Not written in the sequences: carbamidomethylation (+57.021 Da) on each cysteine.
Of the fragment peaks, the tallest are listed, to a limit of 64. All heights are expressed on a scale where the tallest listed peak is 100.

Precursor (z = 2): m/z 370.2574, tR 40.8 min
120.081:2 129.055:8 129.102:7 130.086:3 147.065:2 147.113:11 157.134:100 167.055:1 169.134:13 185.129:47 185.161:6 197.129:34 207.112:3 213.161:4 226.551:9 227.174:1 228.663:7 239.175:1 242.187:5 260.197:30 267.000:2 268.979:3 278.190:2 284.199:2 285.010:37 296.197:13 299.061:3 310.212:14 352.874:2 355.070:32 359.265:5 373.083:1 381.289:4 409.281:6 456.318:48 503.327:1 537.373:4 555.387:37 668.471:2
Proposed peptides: {"AIVPVIK": "99%"}
PTMs: none | Chemical formula: C36H66N8O8 | Measured neutral mass: 738.500 Da | Order not shown by the fragments: none
Interpreted peaks: 147.113 y1 +K | 260.197 y2 +I | 359.265 y3 +V | 456.318 y4 +P | 228.663 y4++ | 555.387 y5 +V | 668.471 y6 +I | 185.129 b2 +AI | 284.199 b3 +V | 129.102 y1-H2O | 130.086 y1-NH3 | 242.187 y2-H2O | 157.134 a2 | 169.134 VP-CO internal | 197.129 VP internal | 213.161 IV internal | 296.197 VPV internal | 310.212 IVP internal | 409.281 IVPV internal

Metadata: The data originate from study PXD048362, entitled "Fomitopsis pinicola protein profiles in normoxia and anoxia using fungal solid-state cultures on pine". Sample species: Fomitopsis pinicola. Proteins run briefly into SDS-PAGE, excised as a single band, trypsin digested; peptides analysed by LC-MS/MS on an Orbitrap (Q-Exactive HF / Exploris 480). The protease here was trypsin. Mass spectrometer: Orbitrap Exploris 480.